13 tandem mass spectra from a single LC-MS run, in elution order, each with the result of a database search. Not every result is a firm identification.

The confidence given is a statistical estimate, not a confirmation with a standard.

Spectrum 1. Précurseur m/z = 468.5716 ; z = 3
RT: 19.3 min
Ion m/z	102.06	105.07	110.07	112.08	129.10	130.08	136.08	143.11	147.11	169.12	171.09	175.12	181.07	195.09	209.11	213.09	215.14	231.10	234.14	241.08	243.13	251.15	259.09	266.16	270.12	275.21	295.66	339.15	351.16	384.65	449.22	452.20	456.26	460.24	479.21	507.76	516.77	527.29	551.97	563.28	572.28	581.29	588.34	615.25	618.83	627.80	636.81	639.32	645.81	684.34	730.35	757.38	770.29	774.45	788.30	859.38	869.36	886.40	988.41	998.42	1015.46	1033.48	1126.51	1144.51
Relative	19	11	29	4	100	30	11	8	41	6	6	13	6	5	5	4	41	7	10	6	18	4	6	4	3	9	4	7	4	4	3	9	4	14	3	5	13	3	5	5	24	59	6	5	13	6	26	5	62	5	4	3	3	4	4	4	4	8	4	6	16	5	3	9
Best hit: LEEEEDREVKK
Probability: 90%
Annotated peaks: 129.10: y_1-H2O, 645.81: y_10^2+, 581.29: y_9^2+, 147.11: y_1, 215.14: a_2, 130.08: y_1-NH3, 636.81: y_10-H2O^2+, 572.28: y_9-H2O^2+, 102.06: E immonium, 243.13: b_2, 516.77: y_8^2+, 275.21: y_2, 241.08: EE-H2O internal, 259.09: EE internal, 507.76: y_8-H2O^2+, 774.45: y_6

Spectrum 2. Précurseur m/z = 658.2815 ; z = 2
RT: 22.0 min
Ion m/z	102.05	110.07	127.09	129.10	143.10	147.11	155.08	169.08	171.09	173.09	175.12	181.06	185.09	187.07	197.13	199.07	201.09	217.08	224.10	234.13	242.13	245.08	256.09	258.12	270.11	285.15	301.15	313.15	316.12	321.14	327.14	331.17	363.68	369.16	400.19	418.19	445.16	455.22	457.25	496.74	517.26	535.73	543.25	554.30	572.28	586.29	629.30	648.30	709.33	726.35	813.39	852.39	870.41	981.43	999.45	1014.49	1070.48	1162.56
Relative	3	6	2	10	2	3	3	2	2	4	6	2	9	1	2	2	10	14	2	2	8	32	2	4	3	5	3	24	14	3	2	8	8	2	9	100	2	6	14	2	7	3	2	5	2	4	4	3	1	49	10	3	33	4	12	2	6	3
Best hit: TDNDGLGYRC(mmts)R
Probability: 50%
Annotated peaks: 870.41: y_7, 217.08: b_2, 813.39: y_6, 175.12: y_1, 199.07: b_2-H2O

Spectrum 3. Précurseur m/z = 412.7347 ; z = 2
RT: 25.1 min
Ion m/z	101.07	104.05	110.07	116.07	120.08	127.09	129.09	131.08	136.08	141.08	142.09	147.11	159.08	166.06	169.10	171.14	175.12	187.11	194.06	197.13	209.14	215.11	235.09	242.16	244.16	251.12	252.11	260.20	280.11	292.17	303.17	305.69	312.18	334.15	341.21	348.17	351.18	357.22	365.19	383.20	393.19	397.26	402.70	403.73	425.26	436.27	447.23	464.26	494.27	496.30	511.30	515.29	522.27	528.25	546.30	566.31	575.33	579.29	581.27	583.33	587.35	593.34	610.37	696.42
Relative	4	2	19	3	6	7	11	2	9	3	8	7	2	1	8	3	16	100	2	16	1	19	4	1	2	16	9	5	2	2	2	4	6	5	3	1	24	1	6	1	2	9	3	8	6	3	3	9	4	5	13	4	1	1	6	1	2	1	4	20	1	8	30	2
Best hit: DVVNHLK
Probability: 80%
Annotated peaks: 187.11: a_2, 610.37: y_5, 351.18: VNH internal, 110.07: H immonium, 511.30: y_4, 397.26: y_3, 252.11: NH internal, 464.26: VNHL internal, 593.34: y_5-NH3, 147.11: y_1, 365.19: NHL internal, 260.20: y_2, 494.27: y_4-NH3, 305.69: y_5^2+

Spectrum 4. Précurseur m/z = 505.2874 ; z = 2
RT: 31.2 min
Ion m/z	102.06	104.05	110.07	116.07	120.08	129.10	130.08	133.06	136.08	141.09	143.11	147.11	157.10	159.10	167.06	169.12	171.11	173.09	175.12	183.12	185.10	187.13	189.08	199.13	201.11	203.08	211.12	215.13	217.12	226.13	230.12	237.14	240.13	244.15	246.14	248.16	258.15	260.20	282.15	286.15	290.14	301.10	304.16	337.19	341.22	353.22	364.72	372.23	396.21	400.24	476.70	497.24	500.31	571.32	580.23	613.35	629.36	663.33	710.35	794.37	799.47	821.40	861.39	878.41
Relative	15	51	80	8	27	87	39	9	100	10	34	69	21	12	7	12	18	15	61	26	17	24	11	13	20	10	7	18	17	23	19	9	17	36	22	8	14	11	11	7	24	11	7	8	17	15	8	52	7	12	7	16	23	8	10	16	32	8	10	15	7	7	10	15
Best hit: (pyro)-QVAVEKPQK
Probability: 85%
Annotated peaks: 147.11: y_1, 372.23: y_3, 130.08: y_1-NH3, 629.36: y_5, 500.31: y_4, 102.06: E immonium, 258.15: y_2-NH3, 400.24: y_7^2+, 282.15: b_3, 364.72: y_6^2+, 799.47: y_7

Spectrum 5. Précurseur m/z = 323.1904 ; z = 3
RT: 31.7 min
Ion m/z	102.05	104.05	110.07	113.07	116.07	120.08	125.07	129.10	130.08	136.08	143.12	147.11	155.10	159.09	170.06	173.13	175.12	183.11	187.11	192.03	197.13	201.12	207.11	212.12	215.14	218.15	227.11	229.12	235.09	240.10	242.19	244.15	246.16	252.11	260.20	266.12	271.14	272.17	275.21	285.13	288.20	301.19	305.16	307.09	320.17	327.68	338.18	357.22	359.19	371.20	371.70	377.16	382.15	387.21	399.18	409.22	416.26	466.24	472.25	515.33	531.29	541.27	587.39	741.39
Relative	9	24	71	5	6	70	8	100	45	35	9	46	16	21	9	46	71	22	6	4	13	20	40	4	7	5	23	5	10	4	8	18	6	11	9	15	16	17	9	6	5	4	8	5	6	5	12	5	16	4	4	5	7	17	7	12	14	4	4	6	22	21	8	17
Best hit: IISLHQEK
Probability: 60%
Annotated peaks: 110.07: H immonium, 147.11: y_1, 130.08: y_1-NH3, 541.27: y_4, 741.39: y_6, 271.14: y_4^2+, 338.18: SLH internal, 320.17: SLH-H2O internal, 327.68: y_5^2+, 466.24: SLHQ internal, 371.20: y_6^2+

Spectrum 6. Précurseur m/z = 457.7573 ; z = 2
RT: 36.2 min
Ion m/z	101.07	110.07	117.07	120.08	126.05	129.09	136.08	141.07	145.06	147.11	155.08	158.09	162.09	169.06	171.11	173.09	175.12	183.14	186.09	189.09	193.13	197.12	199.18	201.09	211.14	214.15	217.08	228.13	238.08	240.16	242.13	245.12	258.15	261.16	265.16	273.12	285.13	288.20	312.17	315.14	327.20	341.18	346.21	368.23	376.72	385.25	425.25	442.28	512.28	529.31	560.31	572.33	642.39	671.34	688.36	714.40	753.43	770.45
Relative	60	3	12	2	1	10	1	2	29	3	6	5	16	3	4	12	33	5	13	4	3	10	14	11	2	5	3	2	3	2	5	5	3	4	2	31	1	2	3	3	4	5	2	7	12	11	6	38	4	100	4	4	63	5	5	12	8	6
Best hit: GQSPVGTLR
Probability: 40%
Annotated peaks: 642.39: y_6, 101.07: Q immonium, 175.12: y_1, 273.12: b_3, 186.09: b_2, 245.12: a_3, 158.09: a_2, 341.18: SPVG internal, 258.15: VGT internal, 169.06: b_2-NH3, 288.20: y_2

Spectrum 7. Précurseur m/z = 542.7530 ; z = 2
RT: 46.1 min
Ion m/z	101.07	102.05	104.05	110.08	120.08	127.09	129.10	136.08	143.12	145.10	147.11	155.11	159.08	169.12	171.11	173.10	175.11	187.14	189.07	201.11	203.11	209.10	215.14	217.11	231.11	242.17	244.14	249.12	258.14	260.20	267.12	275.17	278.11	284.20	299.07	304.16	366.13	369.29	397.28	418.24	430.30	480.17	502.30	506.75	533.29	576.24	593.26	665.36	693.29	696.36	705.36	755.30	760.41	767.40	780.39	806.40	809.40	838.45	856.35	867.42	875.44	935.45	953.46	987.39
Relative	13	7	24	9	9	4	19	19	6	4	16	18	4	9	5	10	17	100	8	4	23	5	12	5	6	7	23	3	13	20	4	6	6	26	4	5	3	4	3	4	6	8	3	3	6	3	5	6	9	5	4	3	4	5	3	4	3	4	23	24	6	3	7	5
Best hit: MGEAYSEIGK
Probability: 90%
Annotated peaks: 104.05: M immonium, 136.08: Y immonium, 147.11: y_1, 953.46: y_9, 102.05: E immonium, 533.29: y_5, 767.40: y_7, 696.36: y_6, 935.45: y_9-H2O

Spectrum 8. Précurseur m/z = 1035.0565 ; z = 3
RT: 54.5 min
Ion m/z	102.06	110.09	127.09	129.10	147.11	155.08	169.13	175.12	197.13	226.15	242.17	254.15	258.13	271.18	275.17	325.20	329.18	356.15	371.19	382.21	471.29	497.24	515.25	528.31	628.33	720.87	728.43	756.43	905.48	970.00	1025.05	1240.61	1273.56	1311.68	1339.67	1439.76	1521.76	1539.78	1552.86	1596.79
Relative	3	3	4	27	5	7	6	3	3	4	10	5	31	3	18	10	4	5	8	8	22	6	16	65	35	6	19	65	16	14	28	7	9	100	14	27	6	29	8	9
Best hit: unknown

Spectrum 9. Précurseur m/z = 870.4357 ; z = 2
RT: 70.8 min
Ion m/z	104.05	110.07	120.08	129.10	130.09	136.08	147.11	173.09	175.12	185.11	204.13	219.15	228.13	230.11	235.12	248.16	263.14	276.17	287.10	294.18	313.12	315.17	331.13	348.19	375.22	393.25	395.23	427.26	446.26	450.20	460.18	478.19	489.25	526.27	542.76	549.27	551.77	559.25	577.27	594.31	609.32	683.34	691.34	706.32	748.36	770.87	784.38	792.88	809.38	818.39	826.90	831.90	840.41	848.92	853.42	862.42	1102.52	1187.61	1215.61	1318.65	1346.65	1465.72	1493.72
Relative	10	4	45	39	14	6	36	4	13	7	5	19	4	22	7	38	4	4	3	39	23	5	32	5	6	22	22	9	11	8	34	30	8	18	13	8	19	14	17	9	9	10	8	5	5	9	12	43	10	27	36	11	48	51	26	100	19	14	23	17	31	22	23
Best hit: unidentified

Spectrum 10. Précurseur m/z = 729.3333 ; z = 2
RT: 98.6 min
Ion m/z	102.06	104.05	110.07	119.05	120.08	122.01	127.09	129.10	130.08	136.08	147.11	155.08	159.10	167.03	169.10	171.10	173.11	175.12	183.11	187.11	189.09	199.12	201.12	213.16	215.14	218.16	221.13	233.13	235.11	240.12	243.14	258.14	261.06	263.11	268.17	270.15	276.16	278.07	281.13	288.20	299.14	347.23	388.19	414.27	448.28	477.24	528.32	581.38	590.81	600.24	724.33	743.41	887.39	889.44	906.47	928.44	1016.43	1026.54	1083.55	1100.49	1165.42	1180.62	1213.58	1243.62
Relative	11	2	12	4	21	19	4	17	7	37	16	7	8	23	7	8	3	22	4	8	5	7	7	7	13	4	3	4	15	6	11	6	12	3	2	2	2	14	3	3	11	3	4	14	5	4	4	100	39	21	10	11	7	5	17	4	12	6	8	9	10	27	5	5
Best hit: C(mmts)QPGGSWDPPVLR
Probability: 60%
Annotated peaks: 581.38: y_5, 590.81: y_11^2+, 1180.62: y_11, 175.12: y_1, 600.24: PGGSWD internal, 122.01: a_1, 1083.55: y_10, 1026.54: y_9, 288.20: y_2

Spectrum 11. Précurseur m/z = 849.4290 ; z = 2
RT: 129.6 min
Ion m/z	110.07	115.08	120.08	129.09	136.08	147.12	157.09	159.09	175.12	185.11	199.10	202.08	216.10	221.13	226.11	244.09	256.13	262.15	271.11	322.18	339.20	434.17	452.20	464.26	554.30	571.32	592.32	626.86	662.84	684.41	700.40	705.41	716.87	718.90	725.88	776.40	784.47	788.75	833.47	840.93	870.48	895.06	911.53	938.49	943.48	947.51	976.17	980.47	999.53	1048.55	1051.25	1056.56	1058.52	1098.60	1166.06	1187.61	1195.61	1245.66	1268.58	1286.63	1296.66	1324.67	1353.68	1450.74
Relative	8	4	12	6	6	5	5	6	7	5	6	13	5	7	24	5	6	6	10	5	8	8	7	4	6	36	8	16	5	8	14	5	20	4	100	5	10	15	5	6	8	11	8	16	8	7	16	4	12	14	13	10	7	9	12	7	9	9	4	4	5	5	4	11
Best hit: no confident match
Part of the spectrum fits: FTPGTFTNQIQAAFR [z=2] - 175.12: y_1, 464.26: y_4, 592.32: y_5, 705.41: y_6, 947.51: y_8, 1048.55: y_9, 1296.66: y_11, 1353.68: y_12, 1450.74: y_13

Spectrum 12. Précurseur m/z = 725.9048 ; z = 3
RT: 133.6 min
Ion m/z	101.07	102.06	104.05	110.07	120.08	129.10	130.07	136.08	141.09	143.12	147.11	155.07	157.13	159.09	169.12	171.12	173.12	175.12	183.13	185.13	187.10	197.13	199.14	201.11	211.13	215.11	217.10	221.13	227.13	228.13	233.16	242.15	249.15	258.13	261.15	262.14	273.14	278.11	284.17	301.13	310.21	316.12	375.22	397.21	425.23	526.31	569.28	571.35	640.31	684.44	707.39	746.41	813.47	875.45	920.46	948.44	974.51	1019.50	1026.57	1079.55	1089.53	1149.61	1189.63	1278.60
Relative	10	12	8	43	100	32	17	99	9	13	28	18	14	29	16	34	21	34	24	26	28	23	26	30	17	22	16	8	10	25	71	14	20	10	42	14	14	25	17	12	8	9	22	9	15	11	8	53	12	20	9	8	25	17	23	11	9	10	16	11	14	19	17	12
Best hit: unknown

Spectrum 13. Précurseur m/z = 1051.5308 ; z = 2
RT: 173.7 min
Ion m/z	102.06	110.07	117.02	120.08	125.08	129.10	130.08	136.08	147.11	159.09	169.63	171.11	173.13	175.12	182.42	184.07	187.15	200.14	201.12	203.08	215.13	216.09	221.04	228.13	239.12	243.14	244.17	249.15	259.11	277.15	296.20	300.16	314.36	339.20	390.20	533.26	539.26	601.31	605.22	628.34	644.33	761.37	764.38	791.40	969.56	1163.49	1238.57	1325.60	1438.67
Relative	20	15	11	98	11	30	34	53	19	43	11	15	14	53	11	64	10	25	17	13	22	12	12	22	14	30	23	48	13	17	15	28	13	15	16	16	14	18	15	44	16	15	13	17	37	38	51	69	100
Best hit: unknown

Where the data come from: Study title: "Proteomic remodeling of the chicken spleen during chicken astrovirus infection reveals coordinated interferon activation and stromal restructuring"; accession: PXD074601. The sample material stems from Gallus gallus. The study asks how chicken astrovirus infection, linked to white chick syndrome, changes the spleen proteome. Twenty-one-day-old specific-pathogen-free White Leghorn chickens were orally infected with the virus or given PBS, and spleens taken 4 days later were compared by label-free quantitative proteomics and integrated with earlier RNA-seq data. Experimental condition: strain: specific-pathogen-free White Leghorn; material: spleen; time: 4 days post-infection. The protease here was trypsin. The spectra were recorded on Q Exactive.